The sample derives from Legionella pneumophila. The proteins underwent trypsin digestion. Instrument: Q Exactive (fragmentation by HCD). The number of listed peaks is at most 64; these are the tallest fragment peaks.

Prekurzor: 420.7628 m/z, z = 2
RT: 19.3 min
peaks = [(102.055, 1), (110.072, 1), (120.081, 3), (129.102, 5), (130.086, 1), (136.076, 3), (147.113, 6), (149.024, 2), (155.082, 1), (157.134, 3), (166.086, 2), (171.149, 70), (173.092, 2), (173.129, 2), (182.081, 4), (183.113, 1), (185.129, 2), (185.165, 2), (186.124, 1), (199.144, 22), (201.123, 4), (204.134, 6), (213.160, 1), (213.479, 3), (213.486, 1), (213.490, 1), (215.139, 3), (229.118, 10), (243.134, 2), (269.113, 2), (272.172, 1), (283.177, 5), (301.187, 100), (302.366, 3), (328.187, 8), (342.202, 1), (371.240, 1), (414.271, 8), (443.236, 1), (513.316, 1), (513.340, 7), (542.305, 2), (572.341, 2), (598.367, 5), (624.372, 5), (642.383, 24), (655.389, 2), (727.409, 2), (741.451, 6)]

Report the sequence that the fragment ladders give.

The uncharged mass of the precursor at m/z 420.7628 (2+) is 839.511 Da.

Beginning at water plus a proton (19.018), read the y ions from the C-terminus:
y1 147.113: +128.095 = K
y2 204.134: +57.021 = G
y3 301.187: +97.053 = P
y4 414.271: +113.084 = L/I
y5 513.340: +99.069 = V
y6 642.383: +129.043 = E
y7 741.451: +99.068 = V
Subtracting the last y ion from MH+: 99.07 = V

b series, N-terminal end first, starting from the mass of a proton (1.007):
b2 199.144: +198.137 = tentatively V + V
b3 328.187: +129.043 = E

Matched to VVEVIPGK, 839.512 Da calc. The masses do not tell L from I, so that choice is not read from the ladders.

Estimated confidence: almost certain
Assignments: 301.19 is y3, 171.15 is a2, 642.38 is y6, 199.14 is b2, 229.12 is int. VE, 414.27 is y4, 328.19 is b3, 513.34 is y5, 147.11 is y1, 741.45 is y7, 204.13 is y2, 283.18 is y3-H2O, 129.10 is y1-H2O, 624.37 is y6-H2O, 201.12 is int. VE-CO, 185.17 is int. VI-CO, 130.09 is y1-NH3, 342.20 is int. EVI, 213.16 is int. VI, 102.06 is imm(E), 186.12 is y2-H2O, 155.08 is int. PG